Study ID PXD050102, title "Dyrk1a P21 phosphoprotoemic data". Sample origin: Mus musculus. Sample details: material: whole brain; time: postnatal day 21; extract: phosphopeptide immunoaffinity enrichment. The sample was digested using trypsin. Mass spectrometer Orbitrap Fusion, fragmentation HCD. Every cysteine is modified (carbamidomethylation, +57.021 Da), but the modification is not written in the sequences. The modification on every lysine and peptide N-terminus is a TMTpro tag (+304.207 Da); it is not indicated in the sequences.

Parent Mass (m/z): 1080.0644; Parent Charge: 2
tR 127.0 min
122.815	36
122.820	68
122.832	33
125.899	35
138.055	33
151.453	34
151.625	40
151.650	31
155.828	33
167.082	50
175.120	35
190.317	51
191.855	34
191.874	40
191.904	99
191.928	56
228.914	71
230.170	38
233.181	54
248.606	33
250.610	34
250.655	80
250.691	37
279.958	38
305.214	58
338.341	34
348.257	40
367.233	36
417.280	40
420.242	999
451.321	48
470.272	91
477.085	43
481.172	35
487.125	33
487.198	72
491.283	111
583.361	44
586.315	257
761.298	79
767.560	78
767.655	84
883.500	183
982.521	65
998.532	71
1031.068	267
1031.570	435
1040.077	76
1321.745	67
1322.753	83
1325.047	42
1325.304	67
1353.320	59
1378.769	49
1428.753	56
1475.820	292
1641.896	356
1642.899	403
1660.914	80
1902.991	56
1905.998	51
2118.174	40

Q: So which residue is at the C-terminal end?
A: Arginine, i.e. R.

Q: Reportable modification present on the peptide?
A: Yes - phosphorylation on S3.

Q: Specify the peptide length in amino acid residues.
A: The peptide has 17 residues.

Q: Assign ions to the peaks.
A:
m/z 175.120: y1
m/z 305.214: tag ion
m/z 420.242: b1
m/z 470.272: y4
m/z 583.361: y5
m/z 586.315: b3-H3PO4
m/z 883.500: y8
m/z 998.532: y9
m/z 1031.068: parent-H3PO4²⁺
m/z 1031.570: parent-H3PO4²⁺ M+1
m/z 1321.745: y12
m/z 1322.753: y12 M+1
m/z 1378.769: y13
m/z 1475.820: y14
m/z 1641.896: y16-H3PO4
m/z 1642.899: y16-H3PO4 M+1

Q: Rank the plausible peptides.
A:
* DPS(+79.97)PGPLIDVSNIPTPR | 99%

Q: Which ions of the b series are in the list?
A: b1.